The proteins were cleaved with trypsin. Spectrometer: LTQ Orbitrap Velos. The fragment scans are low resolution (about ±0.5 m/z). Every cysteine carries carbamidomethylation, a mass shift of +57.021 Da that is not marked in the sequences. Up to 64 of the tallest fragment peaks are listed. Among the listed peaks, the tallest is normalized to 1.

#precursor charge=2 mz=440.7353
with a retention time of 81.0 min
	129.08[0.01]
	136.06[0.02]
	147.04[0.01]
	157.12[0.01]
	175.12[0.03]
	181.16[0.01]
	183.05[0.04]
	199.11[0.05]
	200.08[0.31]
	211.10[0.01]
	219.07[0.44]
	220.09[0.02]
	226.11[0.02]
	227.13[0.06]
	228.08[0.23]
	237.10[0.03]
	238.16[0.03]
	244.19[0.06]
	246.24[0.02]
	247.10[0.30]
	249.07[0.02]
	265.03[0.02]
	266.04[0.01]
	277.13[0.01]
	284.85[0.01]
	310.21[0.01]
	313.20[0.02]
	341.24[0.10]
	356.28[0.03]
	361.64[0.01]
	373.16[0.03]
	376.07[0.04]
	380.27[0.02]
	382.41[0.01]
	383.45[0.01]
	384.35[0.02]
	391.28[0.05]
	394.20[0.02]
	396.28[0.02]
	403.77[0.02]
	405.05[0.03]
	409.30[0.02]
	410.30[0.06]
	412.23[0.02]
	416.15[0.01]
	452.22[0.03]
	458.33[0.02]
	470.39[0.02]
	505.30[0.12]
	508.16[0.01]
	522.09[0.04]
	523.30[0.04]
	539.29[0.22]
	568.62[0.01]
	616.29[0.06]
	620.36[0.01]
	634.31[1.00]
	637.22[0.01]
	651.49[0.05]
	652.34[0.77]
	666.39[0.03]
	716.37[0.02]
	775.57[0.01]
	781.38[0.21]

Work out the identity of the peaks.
[(244.19, "y2 +PK"), (391.28, "y3 +F"), (505.30, "y4 +N"), (634.31, "y5 +E"), (781.38, "y6 +F"), (247.10, "b2 +VF"), (376.07, "b3 +E"), (226.11, "y2-H2O"), (227.13, "y2-NH3"), (373.16, "y3-H2O"), (616.29, "y5-H2O"), (716.37, "b6-H2O"), (219.07, "a2")]

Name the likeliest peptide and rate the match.
VFENFPK
Chance of being right: 99%

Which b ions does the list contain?
b2 and b3.

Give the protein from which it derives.
Cysteine_peptidase_Clan_CA_family_C2_putative/Gen eDB:LmjF.04.0450 (LDHU3_20.1510, A0A6J8FBR1), residues 962 to 968; the same sequence is also encoded elsewhere (other genes: 12).

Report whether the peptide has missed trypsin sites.
Zero missed sites.